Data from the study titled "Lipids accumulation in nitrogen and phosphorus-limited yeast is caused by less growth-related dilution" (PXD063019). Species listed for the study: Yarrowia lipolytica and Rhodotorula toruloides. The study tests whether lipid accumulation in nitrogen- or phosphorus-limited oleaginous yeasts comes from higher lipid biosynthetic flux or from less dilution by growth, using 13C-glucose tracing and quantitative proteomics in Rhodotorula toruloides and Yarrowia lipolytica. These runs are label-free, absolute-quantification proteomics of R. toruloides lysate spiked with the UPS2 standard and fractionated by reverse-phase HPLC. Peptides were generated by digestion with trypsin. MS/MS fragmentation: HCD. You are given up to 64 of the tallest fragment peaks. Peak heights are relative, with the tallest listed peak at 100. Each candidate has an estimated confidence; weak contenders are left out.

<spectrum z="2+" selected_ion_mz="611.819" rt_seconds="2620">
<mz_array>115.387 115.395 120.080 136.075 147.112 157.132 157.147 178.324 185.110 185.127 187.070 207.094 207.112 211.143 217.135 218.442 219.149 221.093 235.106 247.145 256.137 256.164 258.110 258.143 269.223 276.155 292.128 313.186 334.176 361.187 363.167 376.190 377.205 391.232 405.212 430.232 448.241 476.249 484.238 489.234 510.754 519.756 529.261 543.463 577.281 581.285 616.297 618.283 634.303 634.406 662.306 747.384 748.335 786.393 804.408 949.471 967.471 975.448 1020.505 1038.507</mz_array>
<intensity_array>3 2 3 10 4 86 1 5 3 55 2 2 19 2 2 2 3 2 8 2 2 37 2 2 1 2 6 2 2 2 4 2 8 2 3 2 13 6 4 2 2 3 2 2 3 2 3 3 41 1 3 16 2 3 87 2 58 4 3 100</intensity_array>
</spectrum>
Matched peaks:
1038.507 → y10
804.408 → y8
157.132 → a2
967.471 → y9
185.127 → b2
634.303 → y6
256.164 → b3
207.112 → int(AY-CO)
747.384 → y7
448.241 → y4
136.075 → imm(Y)
377.205 → y3
235.106 → int(AY)
292.128 → int(AYG)
476.249 → b5
147.112 → y1
484.238 → y9^2
405.212 → int(IAYG)
1020.505 → y10-H2O
577.281 → y5
786.393 → y8-H2O
519.756 → y10^2
616.297 → y6-H2O
430.232 → y4-H2O
276.155 → y2
187.070 → int(GE)
510.754 → y10-H2O^2
334.176 → int(YGL)
221.093 → int(YG)
258.143 → y2-H2O
258.110 → int(GEA)
What it could be: {"AIAYGLGEATEK": "99%"}
Chemical formula: C54H87N13O19
Calculated monoisotopic mass: 1221.6241 Da
Intensity explained: 90%
Bond coverage: 10 of 11
Measured neutral mass: 1221.623 Da
Order taken from the database: A1-I2